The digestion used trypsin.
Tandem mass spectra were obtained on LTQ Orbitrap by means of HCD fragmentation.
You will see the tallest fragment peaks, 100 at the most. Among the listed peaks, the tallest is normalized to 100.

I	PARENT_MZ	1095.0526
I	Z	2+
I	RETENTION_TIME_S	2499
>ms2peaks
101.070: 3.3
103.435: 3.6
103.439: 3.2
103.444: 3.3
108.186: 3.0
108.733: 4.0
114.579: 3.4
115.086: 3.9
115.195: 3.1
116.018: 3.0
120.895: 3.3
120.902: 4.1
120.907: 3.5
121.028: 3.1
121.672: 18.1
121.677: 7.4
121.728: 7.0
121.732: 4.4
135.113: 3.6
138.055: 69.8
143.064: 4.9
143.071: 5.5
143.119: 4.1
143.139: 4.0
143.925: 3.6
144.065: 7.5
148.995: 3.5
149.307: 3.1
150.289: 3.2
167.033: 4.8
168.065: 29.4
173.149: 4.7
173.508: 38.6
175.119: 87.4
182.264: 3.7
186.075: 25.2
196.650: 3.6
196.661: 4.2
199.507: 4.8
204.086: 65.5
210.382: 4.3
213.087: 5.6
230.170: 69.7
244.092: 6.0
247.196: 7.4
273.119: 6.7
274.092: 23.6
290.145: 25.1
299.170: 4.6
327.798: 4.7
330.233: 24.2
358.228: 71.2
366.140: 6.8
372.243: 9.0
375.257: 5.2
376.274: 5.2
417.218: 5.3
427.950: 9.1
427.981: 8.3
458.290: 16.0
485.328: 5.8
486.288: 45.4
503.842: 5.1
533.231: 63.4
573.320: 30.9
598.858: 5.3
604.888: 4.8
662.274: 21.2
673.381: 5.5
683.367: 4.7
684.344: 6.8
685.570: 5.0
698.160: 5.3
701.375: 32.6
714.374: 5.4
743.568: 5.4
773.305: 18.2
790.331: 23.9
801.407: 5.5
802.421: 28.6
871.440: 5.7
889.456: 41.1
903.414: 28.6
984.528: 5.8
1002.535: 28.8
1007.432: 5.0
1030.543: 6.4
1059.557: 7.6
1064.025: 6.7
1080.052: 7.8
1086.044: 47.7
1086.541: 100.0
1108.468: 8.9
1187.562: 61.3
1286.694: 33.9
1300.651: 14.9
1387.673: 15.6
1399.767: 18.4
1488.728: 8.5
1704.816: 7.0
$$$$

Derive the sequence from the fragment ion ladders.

The neutral mass is 2188.091 Da for the 2+ precursor at m/z 1095.0526.

y series from the C-terminal end, starting value H2O + H+ (19.018):
y1 175.119: +156.101 = R
y2 290.145: +115.026 = D
y 533.231: +243.086 = a gap consistent with D + Q, or E + N, or G + W
y 662.274: +129.043 = E
y 790.331: +128.057 = Q
y 903.414: +113.083 = L/I
y 1187.562: +284.148 = a gap consistent with Q + R
y 1300.651: +113.089 = L/I
y 1387.673: +87.022 = S
y 1488.728: +101.055 = T
End of the y ladder to MH+: 700.37 = a gap (residues unknown)

b series, N-terminal end first, starting from the mass of a proton (1.007):
b1 358.228: +357.221 = Q with the terminal +229.16
b2 486.288: +128.060 = Q
b3 573.320: +87.032 = S
b4 701.375: +128.055 = Q
b5 802.421: +101.046 = T
b6 889.456: +87.035 = S
b7 1002.535: +113.079 = L/I
b8 1059.557: +57.022 = G
b10 1286.694: +227.137 = a gap consistent with A + R, or L/I + N, or Q + V
b11 1399.767: +113.073 = L/I

Together the steps give [TMT6plex]-QQSQTSLG[gap 227.137]LQE[gap 243.086]DR, with each open stretch written as its mass. I and L are not distinguished.

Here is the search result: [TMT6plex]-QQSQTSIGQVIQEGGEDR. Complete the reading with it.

Gap 227.137 -> QV (227.127)
Gap 243.086 -> GGE (243.086)
The peptide's calculated mass is 2188.092 Da.

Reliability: 99%
Assigned peaks: y1 (175.119) | y2 (290.145) | y5 (533.231) | y6 (662.274) | y7 (790.331) | y8 (903.414) | y11 (1187.562) | y12 (1300.651) | y13 (1387.673) | y14 (1488.728) | b1 (358.228) | b2 (486.288) | b3 (573.320) | b4 (701.375) | b5 (802.421) | b6 (889.456) | b7 (1002.535) | b8 (1059.557) | b10 (1286.694) | b11 (1399.767) | y2-NH3 (273.119) | y7-NH3 (773.305) | b4-H2O (683.367) | b4-NH3 (684.344) | b6-H2O (871.440) | b7-H2O (984.528) | a1 (330.233) | a2 (458.290) | a4 (673.381) | precursor-H2O++ (1086.044) | precursor-NH3++ (1086.541) | internal-EGG (244.092) | internal-IGQ (299.170) | immonium Q (101.070) | whole tag (230.170)